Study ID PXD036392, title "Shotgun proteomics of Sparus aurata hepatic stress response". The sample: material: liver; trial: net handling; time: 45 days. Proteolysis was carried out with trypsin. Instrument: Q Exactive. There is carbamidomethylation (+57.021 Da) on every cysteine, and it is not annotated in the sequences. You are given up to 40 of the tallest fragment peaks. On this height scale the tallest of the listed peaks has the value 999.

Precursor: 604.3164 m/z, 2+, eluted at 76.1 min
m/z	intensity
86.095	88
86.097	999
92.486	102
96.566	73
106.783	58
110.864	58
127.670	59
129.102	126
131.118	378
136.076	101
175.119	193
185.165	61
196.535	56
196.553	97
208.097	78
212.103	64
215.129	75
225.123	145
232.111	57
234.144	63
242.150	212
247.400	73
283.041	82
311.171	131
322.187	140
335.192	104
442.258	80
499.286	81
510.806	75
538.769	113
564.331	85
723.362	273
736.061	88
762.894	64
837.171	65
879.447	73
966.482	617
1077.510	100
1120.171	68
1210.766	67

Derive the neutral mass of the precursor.
1206.618 Da, where the mass equals 2 times (m/z − 1.00728).

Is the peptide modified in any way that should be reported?
No, none to report.

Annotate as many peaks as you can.
y1 = 175.119 | y2 = 322.187 | y5 = 723.362 | y7 = 879.447 | y8 = 966.482 | b2 = 242.150 | y9-NH3 = 1077.510 | y9-H2O 2+ = 538.769 | b2-NH3 = 225.123 | b3-H2O = 311.171 | imm. L/I = 86.097

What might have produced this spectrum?
LQSGVCQLFR
Confidence: high
Other candidates: nothing close

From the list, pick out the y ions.
y1, y2, y5, y7 and y8.

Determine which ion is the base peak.
m/z 86.097 is identified as imm. L/I, representing the immonium ion of leucine or isoleucine.

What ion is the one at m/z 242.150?
The ion observed at m/z 242.150 is b2. It represents the first 2 residues (LQ), charge 1+.